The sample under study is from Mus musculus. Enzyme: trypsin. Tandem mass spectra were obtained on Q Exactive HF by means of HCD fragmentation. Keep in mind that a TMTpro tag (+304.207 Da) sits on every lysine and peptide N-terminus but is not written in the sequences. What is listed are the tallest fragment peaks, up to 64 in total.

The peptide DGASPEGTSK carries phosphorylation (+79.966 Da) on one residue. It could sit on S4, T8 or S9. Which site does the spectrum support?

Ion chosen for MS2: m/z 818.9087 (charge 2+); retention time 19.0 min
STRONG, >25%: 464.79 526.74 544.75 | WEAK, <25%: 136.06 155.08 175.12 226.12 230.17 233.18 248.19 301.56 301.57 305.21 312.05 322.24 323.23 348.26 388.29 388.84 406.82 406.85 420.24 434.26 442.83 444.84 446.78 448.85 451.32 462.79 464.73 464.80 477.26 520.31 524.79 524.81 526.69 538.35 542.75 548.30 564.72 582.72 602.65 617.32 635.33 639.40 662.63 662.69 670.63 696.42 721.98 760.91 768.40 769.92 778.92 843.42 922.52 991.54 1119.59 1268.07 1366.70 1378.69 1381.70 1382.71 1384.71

The ion evidence from y3 at 639.40, y4 at 696.42 and y6 at 922.52 matches a modified S4 and not a modification on T8. It is S4, and not S9, that fits y2 at 538.35, y4 at 696.42 and y6 at 922.52. Answer: S4 (DGAS(+79.97)PEGTSK).

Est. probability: 99%
Peak annotations: 305.21 -> whole tag, 420.24 -> b1, 451.32 -> y1, 477.26 -> b2, 520.31 -> a3, 538.35 -> y2, 548.30 -> b3, 617.32 -> b4-H3PO4, 639.40 -> y3, 696.42 -> y4, 769.92 -> precursor-H3PO4 2+, 843.42 -> b6-H3PO4, 922.52 -> y6, 991.54 -> y7-H3PO4, 1119.59 -> y9-H3PO4